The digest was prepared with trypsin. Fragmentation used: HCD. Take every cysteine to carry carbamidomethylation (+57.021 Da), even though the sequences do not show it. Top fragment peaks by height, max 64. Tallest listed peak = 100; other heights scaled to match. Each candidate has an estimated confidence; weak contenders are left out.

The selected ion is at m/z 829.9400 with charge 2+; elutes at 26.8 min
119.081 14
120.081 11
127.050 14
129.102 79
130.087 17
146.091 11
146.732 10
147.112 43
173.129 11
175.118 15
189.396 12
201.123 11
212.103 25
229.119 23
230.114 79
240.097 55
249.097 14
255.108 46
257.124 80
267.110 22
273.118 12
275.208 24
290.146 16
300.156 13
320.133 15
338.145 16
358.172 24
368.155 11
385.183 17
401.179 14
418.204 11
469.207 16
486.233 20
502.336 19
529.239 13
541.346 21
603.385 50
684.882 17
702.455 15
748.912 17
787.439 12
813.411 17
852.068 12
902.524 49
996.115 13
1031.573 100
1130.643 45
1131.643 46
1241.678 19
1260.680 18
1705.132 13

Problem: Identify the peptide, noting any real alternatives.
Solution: (carb)-TQQQVEAEVTNIKK
Est. probability: 0.99

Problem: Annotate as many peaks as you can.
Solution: 147.112 -> y1 | 275.208 -> y2 | 502.336 -> y4 | 603.385 -> y5 | 702.455 -> y6 | 902.524 -> y8 | 1031.573 -> y9 | 1130.643 -> y10 | 273.118 -> b2 | 401.179 -> b3 | 529.239 -> b4 | 129.102 -> y1-H2O | 130.087 -> y1-NH3 | 1241.678 -> y11-NH3 | 684.882 -> y12-H2O 2+ | 748.912 -> y13-H2O 2+ | 255.108 -> b2-H2O | 300.156 -> int(VEA) | 385.183 -> int(QQQ) | 1131.643 -> y10 isotope